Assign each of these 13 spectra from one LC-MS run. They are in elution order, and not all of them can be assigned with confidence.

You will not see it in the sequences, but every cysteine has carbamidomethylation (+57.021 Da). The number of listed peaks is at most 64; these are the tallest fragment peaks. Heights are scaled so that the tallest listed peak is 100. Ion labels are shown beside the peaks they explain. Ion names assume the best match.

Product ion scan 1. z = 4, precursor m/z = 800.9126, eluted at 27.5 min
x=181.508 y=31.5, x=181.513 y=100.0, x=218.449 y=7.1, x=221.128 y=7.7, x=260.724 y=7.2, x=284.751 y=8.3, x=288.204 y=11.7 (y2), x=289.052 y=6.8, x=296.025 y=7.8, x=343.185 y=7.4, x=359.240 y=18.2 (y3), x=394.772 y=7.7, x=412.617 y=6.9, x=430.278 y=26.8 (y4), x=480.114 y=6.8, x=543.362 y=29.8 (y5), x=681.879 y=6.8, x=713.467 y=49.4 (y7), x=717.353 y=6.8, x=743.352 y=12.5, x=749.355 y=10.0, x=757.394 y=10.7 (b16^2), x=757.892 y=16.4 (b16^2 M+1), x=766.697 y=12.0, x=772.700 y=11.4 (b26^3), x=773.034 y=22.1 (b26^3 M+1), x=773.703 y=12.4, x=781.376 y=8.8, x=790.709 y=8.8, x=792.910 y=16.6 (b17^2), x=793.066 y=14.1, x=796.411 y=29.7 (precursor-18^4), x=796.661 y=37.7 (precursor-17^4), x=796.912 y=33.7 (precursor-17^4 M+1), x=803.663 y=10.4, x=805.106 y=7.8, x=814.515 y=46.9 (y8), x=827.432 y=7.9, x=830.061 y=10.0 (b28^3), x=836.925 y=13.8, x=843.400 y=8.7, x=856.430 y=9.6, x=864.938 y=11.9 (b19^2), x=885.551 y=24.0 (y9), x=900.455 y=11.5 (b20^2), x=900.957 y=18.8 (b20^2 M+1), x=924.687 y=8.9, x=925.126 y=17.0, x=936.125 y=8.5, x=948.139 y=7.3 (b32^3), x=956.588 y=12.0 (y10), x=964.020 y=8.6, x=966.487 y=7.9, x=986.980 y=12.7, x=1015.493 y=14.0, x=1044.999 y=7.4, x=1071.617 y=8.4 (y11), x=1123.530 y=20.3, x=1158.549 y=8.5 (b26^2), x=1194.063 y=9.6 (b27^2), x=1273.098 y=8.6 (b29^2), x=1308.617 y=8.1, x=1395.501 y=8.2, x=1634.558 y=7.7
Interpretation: VEAVAHLGAHTPTSAAASGAGDGTDAATGLLAALR
ID confidence: fairly confident

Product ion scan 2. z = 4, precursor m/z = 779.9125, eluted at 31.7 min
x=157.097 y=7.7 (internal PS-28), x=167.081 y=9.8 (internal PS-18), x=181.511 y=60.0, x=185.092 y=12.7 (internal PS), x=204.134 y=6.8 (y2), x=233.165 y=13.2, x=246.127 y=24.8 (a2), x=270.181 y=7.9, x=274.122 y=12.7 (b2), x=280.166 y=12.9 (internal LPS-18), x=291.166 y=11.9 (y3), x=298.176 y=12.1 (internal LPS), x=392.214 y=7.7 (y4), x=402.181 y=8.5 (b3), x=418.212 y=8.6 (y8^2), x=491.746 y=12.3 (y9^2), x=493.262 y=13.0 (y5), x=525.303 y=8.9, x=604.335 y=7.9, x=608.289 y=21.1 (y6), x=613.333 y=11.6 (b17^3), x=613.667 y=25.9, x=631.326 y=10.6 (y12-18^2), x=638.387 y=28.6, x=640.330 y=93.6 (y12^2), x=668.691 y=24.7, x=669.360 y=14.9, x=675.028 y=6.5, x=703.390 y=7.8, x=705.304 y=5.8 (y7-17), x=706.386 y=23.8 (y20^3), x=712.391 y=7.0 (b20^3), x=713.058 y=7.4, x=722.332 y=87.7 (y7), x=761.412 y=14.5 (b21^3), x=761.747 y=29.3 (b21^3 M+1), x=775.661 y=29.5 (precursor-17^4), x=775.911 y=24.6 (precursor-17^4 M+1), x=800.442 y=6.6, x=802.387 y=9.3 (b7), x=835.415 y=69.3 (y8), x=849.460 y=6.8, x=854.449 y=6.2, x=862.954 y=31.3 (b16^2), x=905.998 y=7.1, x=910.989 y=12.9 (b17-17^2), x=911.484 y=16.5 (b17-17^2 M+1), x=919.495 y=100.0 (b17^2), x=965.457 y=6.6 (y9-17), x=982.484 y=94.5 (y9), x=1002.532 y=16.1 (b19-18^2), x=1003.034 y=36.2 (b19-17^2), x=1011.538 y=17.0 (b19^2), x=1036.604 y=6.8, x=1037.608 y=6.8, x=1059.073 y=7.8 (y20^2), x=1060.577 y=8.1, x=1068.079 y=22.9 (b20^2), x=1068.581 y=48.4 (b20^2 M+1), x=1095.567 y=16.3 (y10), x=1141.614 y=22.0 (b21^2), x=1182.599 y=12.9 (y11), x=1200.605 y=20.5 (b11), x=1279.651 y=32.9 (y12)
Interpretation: CIQNGKTPTSIKGPELLPSIFLNDTTSGK
ID confidence: confident

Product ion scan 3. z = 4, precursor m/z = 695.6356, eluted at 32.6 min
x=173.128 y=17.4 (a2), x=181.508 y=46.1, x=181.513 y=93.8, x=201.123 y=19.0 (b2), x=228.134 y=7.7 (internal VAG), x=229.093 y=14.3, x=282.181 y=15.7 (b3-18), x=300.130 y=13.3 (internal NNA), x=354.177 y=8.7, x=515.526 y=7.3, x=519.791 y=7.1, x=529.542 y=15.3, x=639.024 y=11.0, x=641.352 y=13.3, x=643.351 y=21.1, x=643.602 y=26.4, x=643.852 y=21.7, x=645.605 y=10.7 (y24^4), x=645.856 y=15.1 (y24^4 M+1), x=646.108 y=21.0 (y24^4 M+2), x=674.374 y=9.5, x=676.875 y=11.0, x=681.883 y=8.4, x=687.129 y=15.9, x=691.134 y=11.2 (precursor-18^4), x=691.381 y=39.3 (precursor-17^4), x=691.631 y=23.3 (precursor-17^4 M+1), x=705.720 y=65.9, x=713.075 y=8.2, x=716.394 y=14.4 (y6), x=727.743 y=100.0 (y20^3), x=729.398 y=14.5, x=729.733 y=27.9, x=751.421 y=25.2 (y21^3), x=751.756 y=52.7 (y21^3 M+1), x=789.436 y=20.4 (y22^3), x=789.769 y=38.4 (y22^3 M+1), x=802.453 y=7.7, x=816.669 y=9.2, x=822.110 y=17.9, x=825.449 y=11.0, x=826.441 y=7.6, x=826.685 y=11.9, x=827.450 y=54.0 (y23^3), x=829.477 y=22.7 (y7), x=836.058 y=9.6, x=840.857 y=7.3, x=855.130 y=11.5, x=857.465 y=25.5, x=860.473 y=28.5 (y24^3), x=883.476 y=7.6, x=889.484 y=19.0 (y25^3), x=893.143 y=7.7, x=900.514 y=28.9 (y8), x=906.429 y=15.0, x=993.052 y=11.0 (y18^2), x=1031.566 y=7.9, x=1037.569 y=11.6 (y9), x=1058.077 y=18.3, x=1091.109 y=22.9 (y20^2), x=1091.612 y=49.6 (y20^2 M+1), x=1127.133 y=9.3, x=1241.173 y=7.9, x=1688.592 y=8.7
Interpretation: LSVNNAPVAGRPELPNIHALGLELER
ID confidence: fairly confident

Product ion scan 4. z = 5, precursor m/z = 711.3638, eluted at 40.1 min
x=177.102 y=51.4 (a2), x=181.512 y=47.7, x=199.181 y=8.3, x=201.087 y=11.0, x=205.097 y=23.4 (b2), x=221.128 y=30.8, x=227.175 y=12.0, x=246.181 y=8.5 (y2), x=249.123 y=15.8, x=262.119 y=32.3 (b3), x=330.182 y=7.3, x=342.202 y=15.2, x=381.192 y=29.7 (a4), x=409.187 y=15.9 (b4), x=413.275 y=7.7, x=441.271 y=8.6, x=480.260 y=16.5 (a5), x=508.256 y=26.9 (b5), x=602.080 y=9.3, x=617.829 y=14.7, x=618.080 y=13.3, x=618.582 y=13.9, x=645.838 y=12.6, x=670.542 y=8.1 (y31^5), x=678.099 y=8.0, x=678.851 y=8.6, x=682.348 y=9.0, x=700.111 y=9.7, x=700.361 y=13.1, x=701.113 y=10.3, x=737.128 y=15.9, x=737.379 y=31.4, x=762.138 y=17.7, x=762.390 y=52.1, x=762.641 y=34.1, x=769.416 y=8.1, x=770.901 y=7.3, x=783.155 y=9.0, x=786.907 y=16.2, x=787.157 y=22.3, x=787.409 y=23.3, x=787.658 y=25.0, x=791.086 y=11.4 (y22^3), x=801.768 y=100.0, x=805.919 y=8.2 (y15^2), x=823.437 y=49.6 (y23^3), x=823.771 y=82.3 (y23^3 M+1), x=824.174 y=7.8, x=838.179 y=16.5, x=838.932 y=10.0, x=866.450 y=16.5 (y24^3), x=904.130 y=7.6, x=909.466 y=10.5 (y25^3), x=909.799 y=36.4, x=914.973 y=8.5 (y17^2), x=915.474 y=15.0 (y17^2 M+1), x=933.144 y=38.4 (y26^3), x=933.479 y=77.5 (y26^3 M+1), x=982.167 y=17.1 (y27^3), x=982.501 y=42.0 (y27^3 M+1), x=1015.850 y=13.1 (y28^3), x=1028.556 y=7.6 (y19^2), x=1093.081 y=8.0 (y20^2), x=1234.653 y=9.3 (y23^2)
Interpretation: GFGFVTFAEEPSVEKVFAAGQMHELGGKQVEVK
ID confidence: fairly confident

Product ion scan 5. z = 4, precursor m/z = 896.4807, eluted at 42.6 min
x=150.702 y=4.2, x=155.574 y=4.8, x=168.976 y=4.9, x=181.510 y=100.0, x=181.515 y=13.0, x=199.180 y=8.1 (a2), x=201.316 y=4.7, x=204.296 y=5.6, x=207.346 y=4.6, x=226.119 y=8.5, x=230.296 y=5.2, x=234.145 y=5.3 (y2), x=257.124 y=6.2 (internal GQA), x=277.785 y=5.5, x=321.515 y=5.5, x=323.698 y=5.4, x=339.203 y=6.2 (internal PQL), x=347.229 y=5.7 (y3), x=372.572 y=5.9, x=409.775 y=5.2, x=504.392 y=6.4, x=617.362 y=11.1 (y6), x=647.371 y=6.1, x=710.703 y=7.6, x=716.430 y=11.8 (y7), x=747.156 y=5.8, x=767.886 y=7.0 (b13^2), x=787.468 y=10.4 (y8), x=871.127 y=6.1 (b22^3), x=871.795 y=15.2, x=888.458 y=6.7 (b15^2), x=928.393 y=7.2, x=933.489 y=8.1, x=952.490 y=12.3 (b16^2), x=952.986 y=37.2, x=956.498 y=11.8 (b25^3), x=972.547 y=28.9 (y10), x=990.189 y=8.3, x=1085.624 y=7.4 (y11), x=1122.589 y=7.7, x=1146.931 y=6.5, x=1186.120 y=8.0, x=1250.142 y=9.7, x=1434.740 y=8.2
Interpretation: LIPVHRDPYDEQALQQPQLQQLGQAVAAQLSK
ID confidence: fairly confident

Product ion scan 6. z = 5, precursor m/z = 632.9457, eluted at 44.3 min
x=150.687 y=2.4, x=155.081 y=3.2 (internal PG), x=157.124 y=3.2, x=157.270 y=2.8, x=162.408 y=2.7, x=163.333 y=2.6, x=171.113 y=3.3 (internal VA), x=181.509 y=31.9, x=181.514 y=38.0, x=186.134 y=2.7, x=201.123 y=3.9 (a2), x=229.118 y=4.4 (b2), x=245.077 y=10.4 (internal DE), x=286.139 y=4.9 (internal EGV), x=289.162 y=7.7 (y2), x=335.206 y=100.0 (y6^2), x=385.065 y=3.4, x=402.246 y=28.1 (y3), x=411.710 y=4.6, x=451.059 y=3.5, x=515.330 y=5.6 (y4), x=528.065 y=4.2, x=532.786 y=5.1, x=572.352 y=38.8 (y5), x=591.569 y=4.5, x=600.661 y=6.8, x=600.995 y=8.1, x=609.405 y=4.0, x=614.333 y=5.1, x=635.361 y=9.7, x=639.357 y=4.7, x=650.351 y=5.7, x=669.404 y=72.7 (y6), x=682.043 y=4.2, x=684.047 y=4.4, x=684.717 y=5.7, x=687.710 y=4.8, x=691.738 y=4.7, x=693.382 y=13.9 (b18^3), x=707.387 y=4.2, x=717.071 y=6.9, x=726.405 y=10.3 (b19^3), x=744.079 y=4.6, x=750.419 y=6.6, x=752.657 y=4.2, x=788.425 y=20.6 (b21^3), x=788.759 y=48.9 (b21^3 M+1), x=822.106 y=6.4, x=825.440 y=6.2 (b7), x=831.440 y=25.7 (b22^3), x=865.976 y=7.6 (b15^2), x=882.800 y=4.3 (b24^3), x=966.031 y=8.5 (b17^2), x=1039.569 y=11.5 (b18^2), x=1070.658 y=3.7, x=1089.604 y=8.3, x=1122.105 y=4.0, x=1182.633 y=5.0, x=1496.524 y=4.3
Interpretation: VETRPLEEGVEKHIISIFVADEPGLINR
ID confidence: fairly confident

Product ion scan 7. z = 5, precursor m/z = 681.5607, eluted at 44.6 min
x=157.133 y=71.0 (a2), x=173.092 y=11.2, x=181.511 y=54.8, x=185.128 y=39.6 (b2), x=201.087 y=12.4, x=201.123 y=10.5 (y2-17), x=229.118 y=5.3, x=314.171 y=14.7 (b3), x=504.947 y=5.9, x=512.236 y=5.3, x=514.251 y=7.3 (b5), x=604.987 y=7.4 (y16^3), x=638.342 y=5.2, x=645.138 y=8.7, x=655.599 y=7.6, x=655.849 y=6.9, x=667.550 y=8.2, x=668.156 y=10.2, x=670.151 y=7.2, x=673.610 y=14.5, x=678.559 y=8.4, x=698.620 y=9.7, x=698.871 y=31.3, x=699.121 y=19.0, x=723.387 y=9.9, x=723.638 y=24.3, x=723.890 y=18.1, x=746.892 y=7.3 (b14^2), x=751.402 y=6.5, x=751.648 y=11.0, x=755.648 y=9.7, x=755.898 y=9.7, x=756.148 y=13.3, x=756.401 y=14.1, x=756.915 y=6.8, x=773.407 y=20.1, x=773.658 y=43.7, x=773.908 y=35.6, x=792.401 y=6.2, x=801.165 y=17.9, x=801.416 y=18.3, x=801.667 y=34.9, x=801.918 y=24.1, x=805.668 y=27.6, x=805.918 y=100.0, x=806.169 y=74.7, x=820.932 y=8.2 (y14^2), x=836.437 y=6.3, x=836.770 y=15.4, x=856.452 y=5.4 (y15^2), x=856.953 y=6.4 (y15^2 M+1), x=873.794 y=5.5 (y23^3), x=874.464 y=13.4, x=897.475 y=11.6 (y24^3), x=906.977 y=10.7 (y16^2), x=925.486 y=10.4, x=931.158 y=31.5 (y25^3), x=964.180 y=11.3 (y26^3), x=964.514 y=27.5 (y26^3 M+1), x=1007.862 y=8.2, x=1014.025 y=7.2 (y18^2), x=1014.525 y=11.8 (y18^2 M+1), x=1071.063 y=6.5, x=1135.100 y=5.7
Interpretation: ALEAEVTALTHQLDVTAESHSETLRQLELAK
ID confidence: fairly confident

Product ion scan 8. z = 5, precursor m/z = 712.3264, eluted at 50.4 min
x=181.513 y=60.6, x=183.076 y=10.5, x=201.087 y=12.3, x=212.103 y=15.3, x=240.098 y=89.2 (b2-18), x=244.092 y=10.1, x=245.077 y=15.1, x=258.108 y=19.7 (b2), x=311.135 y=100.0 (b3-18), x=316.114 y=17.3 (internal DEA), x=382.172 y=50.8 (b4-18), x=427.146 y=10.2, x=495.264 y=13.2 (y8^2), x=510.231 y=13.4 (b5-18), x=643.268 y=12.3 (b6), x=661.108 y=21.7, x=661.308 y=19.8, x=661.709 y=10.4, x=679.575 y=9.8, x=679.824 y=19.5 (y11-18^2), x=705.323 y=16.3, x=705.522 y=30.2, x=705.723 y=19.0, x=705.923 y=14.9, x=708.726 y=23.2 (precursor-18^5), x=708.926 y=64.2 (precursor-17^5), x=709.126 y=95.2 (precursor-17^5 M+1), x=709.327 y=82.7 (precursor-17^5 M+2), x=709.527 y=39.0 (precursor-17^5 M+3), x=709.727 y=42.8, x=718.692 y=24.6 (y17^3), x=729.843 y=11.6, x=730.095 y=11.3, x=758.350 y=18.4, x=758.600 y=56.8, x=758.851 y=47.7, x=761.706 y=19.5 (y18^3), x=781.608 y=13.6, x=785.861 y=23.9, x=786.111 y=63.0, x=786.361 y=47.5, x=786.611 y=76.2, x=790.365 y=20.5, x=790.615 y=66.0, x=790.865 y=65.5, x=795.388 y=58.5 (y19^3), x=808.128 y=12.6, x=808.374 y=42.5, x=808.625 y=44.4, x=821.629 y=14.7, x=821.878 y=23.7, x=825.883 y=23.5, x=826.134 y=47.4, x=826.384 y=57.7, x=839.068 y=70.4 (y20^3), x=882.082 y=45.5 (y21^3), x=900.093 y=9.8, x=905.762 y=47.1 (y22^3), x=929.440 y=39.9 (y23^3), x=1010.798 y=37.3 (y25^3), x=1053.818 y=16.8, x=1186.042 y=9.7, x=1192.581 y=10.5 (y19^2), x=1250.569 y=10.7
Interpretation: EQAAQDEAAEMTEEELHRLEEEARNELMQK
ID confidence: fairly confident

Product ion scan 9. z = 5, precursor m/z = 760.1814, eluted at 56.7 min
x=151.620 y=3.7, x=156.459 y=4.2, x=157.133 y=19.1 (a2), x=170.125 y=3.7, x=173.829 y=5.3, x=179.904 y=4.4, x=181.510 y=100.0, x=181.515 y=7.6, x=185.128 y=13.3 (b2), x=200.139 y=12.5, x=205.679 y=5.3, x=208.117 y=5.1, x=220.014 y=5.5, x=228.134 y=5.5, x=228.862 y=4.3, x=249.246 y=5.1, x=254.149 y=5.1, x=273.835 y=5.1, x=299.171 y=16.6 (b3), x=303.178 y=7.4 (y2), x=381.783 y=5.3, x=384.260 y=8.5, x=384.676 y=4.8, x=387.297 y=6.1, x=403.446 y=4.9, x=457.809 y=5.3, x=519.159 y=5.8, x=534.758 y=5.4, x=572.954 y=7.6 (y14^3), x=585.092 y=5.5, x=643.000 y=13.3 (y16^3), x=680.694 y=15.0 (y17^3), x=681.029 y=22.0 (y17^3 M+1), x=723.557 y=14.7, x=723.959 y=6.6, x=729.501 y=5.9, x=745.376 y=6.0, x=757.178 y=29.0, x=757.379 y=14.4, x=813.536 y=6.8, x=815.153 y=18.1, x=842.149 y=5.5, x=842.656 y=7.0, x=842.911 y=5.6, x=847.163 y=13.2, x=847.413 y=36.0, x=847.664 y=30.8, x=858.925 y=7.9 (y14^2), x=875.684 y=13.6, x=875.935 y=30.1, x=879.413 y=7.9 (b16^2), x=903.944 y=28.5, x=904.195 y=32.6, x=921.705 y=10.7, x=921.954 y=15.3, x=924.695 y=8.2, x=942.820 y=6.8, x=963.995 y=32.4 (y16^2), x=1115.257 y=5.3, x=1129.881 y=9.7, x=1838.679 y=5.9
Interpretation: LANLEEMNGHGLYLSDIPLHDMSRDFVLLAEQR
ID confidence: tentative

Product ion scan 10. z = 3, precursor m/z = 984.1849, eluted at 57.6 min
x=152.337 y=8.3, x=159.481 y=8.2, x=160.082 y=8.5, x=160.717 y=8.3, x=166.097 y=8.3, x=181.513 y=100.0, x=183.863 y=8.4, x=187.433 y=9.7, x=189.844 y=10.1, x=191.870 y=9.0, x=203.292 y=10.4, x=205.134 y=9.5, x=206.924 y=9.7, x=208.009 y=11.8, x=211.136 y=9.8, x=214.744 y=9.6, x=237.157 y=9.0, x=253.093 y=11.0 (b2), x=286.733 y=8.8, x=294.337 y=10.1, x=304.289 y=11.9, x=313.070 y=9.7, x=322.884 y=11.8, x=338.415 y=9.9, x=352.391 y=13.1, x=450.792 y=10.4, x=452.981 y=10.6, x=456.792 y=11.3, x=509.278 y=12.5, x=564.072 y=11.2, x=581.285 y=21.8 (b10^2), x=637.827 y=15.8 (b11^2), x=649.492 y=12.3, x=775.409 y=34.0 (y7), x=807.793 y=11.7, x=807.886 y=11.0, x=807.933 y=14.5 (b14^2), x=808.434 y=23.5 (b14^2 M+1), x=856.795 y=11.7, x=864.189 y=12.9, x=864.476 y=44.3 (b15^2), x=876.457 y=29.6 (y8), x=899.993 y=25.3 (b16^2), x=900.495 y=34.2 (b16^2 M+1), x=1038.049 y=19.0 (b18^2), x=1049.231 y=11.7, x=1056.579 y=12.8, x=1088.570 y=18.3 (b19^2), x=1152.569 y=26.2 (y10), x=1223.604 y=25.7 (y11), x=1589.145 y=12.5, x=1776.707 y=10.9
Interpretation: DHLALERNPDLILNLAFETPFPSATR
ID confidence: fairly confident

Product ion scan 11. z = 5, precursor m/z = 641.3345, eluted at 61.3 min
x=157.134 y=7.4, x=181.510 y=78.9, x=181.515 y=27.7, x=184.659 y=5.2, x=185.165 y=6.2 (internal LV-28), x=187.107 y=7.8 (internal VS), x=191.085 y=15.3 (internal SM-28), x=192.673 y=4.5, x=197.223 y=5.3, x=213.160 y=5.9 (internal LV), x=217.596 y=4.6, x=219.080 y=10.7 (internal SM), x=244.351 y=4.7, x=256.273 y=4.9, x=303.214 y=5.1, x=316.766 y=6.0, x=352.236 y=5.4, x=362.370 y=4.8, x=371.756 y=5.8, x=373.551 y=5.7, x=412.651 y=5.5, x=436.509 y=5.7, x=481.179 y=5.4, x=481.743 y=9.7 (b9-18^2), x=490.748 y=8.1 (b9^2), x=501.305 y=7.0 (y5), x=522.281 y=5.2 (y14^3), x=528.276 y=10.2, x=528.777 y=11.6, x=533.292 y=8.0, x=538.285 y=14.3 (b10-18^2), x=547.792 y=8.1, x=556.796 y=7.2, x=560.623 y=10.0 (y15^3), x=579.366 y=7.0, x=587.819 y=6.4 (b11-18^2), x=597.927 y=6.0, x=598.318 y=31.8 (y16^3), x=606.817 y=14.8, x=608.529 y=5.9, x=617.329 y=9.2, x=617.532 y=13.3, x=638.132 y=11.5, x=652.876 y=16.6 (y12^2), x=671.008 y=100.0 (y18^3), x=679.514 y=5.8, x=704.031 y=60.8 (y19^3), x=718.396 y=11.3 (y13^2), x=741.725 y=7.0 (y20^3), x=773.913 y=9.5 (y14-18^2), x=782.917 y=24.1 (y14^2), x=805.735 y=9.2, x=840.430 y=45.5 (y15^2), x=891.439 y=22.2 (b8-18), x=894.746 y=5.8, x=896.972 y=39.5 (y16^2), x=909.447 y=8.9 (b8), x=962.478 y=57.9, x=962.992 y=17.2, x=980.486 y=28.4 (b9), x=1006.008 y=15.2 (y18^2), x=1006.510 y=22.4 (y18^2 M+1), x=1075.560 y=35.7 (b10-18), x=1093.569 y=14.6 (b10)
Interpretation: EALVHVMEAIVSMLDEMPRPSTHKPVASK
ID confidence: fairly confident

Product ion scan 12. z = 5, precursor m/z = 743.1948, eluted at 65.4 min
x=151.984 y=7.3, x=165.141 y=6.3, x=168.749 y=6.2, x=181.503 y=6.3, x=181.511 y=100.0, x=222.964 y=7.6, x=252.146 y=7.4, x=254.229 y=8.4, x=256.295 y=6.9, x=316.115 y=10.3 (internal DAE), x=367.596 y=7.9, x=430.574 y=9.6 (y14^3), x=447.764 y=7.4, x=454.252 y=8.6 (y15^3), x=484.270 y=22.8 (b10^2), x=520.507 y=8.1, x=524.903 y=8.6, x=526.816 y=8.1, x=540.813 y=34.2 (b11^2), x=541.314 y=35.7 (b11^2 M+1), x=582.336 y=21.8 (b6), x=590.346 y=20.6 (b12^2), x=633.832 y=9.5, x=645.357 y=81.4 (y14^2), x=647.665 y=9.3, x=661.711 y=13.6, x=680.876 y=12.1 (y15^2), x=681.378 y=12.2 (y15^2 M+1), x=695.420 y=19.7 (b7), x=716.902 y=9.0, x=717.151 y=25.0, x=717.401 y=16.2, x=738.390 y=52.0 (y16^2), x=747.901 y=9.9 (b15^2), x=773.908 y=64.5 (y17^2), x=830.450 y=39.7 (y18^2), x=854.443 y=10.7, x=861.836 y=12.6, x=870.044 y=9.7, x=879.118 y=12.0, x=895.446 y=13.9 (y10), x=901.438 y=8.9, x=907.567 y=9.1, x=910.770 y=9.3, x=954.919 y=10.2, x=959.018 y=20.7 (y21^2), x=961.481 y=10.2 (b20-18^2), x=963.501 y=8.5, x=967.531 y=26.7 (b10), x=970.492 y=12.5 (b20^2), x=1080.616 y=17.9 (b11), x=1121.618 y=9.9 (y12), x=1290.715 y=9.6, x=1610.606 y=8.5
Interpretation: RGPTGIIGTNLVDAEETAGSLLADAPALLQAHGAAAGGR
ID confidence: fairly confident

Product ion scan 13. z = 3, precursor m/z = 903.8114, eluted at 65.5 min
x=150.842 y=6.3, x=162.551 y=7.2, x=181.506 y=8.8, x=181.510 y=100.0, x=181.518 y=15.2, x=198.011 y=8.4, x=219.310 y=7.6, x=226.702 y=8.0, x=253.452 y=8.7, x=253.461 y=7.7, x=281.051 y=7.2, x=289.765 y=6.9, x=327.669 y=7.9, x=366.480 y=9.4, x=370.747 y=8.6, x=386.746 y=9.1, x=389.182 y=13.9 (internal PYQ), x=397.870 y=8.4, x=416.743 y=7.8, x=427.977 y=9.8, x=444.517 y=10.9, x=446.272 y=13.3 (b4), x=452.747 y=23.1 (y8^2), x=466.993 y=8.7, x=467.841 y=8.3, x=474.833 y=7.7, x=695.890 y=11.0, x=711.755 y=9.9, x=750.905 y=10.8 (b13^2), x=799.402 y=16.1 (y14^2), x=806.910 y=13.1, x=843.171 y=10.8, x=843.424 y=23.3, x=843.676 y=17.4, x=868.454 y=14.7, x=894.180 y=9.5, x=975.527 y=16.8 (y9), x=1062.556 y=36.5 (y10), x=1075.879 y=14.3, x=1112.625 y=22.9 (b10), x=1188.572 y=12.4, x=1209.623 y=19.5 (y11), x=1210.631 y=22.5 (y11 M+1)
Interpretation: LKFGPLGWNVPYQFSAPDFVISAR
ID confidence: fairly confident

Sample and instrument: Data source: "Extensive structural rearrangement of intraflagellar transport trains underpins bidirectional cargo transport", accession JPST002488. The sample derives from Chlamydomonas reinhardtii. The sample: strain: CC-4422 (dhc1b-3, mt+); genotype: dhc1b-3 temperature-sensitive dynein-2 heavy chain mutant; material: cilia; treatment: 34 °C for 10 hours, in situ DSSO cross-linking; medium: Tris-acetate-phosphate (TAP); extract: DSSO cross-linked peptides, size exclusion chromatography fraction; fraction: SEC A4. The protease used was trypsin. The experiment used Orbitrap Eclipse as its mass spectrometer.